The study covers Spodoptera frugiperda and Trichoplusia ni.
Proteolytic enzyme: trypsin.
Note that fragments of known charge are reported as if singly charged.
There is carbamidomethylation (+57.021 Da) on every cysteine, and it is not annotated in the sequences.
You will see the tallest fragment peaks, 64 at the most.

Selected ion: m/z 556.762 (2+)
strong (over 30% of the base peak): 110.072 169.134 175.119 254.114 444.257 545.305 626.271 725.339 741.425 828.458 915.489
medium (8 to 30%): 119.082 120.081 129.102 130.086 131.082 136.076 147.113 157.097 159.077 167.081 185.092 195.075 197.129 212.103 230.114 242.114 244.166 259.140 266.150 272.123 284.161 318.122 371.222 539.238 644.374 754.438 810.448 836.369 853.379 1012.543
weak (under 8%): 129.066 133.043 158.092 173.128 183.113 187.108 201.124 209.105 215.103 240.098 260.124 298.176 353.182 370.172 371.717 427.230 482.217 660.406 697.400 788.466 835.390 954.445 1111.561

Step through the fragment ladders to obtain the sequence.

The neutral mass of the precursor (m/z 556.762, 2+) is 1111.509 Da.

From the C-terminus, the y series, with water plus one proton (19.018) as its origin:
y1 175.119: +156.101 = R
y3 482.217: +307.098 = a gap, perhaps C(+57.02) + F
y4 539.238: +57.021 = G
y5 626.271: +87.033 = S
y6 725.339: +99.068 = V
y8 954.445: +229.106 = a gap, perhaps Q + T
From the final y ion to the whole peptide (MH+): 158.07 = a gap, perhaps A + S, or G + T

Starting from a proton (1.007), the b series reads from the N-terminus:
b2 159.077: +158.070 = a gap, perhaps A + S, or G + T
b3 260.124: +101.047 = T

Given the precursor mass, the b ion at 260.124 and the y ion at 725.339 break bonds that are 128.06 apart: Q

Partial sequence: <158.070>TQVSG<307.098>R.

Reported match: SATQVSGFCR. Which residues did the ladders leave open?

158.070 Da is SA, whose residues add up to 158.069.
307.098 Da is FC[+57.0215], whose residues add up to 307.099.
Total: 1111.508 Da calculated, 1111.509 Da from the precursor.

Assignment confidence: very high, 99%
Peak identities: 120.081 [immonium F], 131.082 [a2], 133.043 [immonium C(cam)], 158.092 [y1-NH3], 159.077 [b2], 175.119 [y1], 242.114 [b3-H2O], 260.124 [b3], 318.122 [y2-NH3], 370.172 [b4-H2O], 482.217 [y3], 539.238 [y4], 626.271 [y5], 725.339 [y6], 835.390 [y7-H2O], 836.369 [y7-NH3], 954.445 [y8]